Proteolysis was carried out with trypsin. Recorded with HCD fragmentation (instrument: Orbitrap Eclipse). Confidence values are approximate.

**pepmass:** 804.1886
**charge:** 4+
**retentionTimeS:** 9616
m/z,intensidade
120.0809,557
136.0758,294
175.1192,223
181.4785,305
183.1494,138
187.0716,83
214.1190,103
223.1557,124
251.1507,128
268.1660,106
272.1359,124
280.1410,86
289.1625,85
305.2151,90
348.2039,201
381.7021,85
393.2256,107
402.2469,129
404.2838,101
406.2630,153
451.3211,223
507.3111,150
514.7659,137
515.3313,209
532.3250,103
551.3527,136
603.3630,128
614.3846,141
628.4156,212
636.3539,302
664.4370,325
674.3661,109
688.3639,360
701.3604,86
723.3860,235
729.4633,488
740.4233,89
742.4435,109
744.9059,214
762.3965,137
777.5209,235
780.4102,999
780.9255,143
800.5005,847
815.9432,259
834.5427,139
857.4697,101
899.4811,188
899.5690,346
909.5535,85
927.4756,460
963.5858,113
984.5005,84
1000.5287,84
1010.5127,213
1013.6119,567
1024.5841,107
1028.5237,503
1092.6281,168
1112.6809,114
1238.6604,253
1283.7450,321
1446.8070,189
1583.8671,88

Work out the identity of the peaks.
175.1192 is y1, 289.1625 is y2, 402.2469 is y3, 515.3313 is y4, 628.4156 is y5, 729.4633 is y6, 800.5005 is y7, 899.5690 is y8, 1013.6119 is y9, 1112.6809 is y10, 1283.7450 is y12, 1446.8070 is y13, 1583.8671 is y14, 406.2630 is b1, 507.3111 is b2, 636.3539 is b3, 723.3860 is b4, 780.4102 is b5, 927.4756 is b6, 1028.5237 is b7, 1238.6604 is b9, 688.3639 is b10^2, 744.9059 is b11^2, 815.9432 is b13^2, 701.3604 is b17^3, 272.1359 is y2-17, 762.3965 is b5-18, 1010.5127 is b7-18, 899.4811 is a6, 1000.5287 is a7, 214.1190 is int NV, 223.1557 is int LH-28, 251.1507 is int LH, 280.1410 is int AAH, 348.2039 is int PLH, 393.2256 is int HIAA, 532.3250 is int PLHIA, 603.3630 is int PLHIAA, 120.0809 is immonium F, 136.0758 is immonium Y, 305.2151 is intact tag

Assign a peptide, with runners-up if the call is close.
[TMTpro]-TTESGFTPLHIAAHYGNVNVATLLLNR
Confidence: 0.99

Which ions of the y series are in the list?
y1, y2, y3, y4, y5, y6, y7, y8, y9, y10, y12, y13 and y14.

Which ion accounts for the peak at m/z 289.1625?
The m/z 289.1625 peak is y2, meaning the last 2 residues (NR), charge 1+.